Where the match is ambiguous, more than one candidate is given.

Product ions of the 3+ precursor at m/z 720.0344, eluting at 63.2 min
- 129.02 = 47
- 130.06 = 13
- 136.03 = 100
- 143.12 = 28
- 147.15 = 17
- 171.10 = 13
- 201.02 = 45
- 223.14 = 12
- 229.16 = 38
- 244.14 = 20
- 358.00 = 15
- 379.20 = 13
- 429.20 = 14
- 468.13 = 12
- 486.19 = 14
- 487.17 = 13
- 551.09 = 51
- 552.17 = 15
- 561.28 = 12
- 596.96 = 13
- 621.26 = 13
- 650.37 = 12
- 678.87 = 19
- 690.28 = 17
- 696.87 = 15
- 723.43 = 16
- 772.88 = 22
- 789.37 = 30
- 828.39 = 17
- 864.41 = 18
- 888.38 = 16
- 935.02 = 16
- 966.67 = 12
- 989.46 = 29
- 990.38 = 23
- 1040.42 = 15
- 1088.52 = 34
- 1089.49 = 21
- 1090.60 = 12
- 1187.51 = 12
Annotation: 561.28: y4, 690.28: y5 +E, 789.37: y6 +V, 888.38: y7 +V, 989.46: y8 +T, 1088.52: y9 +V, 1187.51: y10 +V, 723.43: y12++ +EE, 772.88: y13++ +V, 229.16: b2 +VE, 486.19: b4 +EQ, 864.41: b15++, 468.13: b4-H2O, 201.02: a2, 828.39: y14-NH3++ or y14-H2O++, 1089.49: y9 isotope
Sequence: VEEQQVEEVVTVVEEKER 0.99
Mods: none
Formula: C91H152N24O36
Precursor error: +0.6 ppm

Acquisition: This one is from Xenopus laevis. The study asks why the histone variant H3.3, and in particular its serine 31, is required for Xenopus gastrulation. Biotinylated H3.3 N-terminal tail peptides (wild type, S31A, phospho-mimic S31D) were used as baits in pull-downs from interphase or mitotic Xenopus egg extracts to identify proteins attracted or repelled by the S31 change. Cleaved with trypsin. Peptides were fragmented with HCD and the spectra were recorded on Orbitrap Fusion. Fragments were measured at unit resolution, so match them within 0.5 m/z.